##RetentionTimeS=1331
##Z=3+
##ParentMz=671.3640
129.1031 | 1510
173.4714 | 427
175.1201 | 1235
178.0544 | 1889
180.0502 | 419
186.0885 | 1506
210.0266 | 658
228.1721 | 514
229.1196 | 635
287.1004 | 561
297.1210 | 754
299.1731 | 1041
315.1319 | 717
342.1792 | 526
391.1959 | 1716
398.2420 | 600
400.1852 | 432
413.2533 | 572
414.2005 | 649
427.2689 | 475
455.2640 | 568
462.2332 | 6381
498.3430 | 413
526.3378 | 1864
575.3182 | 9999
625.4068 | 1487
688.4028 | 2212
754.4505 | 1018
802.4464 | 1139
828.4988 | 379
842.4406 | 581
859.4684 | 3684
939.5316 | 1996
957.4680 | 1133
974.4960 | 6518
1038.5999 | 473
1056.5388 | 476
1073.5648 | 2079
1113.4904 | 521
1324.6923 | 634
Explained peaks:
175.1201 → y(1)
186.0885 → int NA
228.1721 → b(2)
229.1196 → int VE
287.1004 → int DGN
297.1210 → int EGQ-H2O
299.1731 → int NAI
315.1319 → int EGQ
391.1959 → y(3)
398.2420 → int NAIV
400.1852 → int GQVD
413.2533 → b(4)
414.2005 → int VEGQ
427.2689 → int KNAI
462.2332 → y(4)
498.3430 → a(5)
526.3378 → b(5)
575.3182 → y(5)
625.4068 → b(6)
688.4028 → y(6)
754.4505 → b(7)
802.4464 → y(7)
842.4406 → y(8)-NH3
859.4684 → y(8)
939.5316 → b(9)
957.4680 → y(9)-NH3
974.4960 → y(9)
1038.5999 → b(10)
1056.5388 → y(10)-NH3
1073.5648 → y(10)
1324.6923 → b(13)
Ranking:
1. VKNAIVEGQVDGNIIASER [99%]
Modified residues: none; Calculated monoisotopic mass: 2011.0698 Da; Matched intensity: 89%

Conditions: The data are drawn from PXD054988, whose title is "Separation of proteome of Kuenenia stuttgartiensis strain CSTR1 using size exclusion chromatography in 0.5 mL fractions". The analysed material came from Candidatus Kuenenia stuttgartensis. French press lysis, SEC (Superdex 200, 100 mM ammonium bicarbonate), GAPDH internal standard, DTT/IAA, trypsin digestion, C18 desalting, nano-LC-MS/MS on Orbitrap Fusion, 60 min gradient. Peptides were produced with trypsin as the protease. Mass spectrometer Orbitrap Fusion, fragmentation HCD.